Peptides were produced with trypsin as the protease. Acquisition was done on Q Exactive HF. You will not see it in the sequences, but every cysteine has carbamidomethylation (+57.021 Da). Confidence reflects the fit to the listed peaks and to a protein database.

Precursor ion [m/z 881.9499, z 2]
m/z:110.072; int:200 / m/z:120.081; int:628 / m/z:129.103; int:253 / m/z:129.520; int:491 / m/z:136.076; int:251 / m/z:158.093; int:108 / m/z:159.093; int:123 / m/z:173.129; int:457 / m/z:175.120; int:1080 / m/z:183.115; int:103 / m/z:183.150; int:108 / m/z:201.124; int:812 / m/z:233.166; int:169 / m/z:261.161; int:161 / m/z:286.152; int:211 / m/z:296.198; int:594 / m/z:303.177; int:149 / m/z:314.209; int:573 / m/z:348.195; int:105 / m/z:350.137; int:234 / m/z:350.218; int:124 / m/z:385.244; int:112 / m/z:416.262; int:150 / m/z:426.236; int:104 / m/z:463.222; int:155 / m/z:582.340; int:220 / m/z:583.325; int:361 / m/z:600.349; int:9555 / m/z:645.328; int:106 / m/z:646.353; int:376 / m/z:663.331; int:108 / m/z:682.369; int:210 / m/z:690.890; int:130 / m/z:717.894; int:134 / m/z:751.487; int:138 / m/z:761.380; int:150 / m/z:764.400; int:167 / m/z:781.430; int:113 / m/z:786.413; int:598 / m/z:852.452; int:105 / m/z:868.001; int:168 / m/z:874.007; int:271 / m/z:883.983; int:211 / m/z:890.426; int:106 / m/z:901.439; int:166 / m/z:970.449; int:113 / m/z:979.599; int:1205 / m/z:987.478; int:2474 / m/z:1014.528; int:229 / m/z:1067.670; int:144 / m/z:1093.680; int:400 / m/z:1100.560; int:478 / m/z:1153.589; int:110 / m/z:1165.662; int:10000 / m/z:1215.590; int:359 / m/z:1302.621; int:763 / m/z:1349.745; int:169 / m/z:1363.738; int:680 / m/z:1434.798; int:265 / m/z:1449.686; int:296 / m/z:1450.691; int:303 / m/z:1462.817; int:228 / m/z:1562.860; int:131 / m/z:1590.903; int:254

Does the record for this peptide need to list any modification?
Modifications to report: none.

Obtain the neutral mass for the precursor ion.
1761.885 Da, calculated as (m/z − 1.00728) × 2.

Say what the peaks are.
175.120  y(1)+
303.177  y(2)+
416.262  y(3)+
646.353  y(5)+
761.380  y(6)+
890.426  y(7)+
987.478  y(8)+
1100.560  y(9)+
1215.590  y(10)+
1302.621  y(11)+
1449.686  y(12)+
201.124  b(2)+
314.209  b(3)+
663.331  b(6)+
158.093  y(1)-NH3+
286.152  y(2)-NH3+
970.449  y(8)-NH3+
183.115  b(2)-H2O+
296.198  b(3)-H2O+
645.328  b(6)-H2O+
173.129  a(2)+
348.195  int(SLF)
350.137  int(FSD)
463.222  int(LFSD)
120.081  imm. F
1450.691  y(12)+ isotope

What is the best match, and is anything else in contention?
1. LSLFSDLPEDTELQR (confidence 0.99)

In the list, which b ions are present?
b2, b3 and b6.

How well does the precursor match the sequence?
A theoretical m/z of 881.9465 puts the error at +3.8 ppm.